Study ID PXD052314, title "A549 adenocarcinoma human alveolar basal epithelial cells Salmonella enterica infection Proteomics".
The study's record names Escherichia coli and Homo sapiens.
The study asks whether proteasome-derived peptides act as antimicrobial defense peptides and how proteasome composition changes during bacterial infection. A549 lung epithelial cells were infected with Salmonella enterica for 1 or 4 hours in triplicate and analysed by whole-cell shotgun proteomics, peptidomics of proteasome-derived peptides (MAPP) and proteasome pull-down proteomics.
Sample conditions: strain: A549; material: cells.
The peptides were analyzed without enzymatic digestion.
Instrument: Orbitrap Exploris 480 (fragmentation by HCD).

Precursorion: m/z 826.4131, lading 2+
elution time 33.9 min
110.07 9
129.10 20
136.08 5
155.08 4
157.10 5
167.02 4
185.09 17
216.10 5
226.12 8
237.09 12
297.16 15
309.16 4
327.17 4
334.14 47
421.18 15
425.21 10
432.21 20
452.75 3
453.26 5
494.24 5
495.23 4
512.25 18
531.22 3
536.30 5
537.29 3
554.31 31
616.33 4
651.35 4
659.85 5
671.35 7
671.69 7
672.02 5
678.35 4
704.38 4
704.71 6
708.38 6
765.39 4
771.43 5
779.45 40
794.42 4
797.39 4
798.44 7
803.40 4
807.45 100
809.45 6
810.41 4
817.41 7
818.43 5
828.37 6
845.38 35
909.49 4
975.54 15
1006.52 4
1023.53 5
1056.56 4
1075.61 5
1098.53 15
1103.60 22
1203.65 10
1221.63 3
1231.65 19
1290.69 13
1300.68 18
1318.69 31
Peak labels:
  237.09 y2 +SM
  334.14 y3 +P
  421.18 y4 +S
  845.38 y8
  1098.53 y11 +PGV
  453.26 b4
  554.31 b5 +T
  651.35 b6 +P
  708.38 b7 +G
  807.45 b8 +V
  452.75 b9++ +P
  975.54 b10 +A
  1103.60 b11 +Q
  1231.65 b12 +Q
  616.33 b12++
  1318.69 b13 +S
  659.85 b13++
  531.22 y5-H2O
  828.37 y8-NH3
  536.30 b5-H2O
  537.29 b5-NH3
  1300.68 b13-H2O
  779.45 a8
  1203.65 a12
  1290.69 a13
  817.41 precursor-H2O++
  129.10 internal GV-CO
  155.08 internal PG
  157.10 internal GV
  185.09 internal SP
  216.10 internal QS
  297.16 internal PAQ
  327.17 internal ATPG
  425.21 internal PAQQ
  512.25 internal PAQQS
Proposed sequence: PRQATPGVPAQQSPSM (prob. 0.99)
Mods: none
Calculated mass: 1650.8148 Da
Organism: Homo sapiens
Observed mass: 1650.812 Da